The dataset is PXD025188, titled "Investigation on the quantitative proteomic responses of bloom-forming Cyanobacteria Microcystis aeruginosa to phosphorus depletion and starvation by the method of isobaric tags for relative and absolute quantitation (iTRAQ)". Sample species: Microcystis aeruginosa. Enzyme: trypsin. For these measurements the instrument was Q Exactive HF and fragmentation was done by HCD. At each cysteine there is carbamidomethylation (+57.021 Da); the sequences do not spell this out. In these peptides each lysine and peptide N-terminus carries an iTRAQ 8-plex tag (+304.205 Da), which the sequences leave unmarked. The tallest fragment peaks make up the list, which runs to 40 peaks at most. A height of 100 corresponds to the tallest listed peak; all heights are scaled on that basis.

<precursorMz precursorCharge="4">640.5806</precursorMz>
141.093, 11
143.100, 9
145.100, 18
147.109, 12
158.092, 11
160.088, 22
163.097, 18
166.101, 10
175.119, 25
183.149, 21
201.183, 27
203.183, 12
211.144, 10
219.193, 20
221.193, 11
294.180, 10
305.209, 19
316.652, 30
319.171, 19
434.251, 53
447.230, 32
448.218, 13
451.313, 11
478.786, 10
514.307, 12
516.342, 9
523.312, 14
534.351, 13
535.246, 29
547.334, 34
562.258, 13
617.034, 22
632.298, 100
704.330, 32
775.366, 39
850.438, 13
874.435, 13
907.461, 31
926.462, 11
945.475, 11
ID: ELPEDGVIREEGANIPSQ[Deamidated]SGR at M+1
Chance of being right: 90%
Matched intensity: 53%
Bond coverage: 10 of 20
Protein: Histidinol-phosphatase (MAE_61680, B0JKD6)
Residues: 61-81
Order taken from the database: P3-G6, V7-A13, S19-G20
Assignments: 158.092 y1-NH3+; 160.088 y3++; 175.119 y1+; 183.149 internal LP-CO; 211.144 internal LP; 305.209 whole tag; 316.652 y6++; 319.171 y3+; 434.251 b1+; 448.218 y4+; 535.246 y5+; 547.334 b2+; 632.298 y6+; 850.438 b13++; 907.461 b14++; 945.475 b6+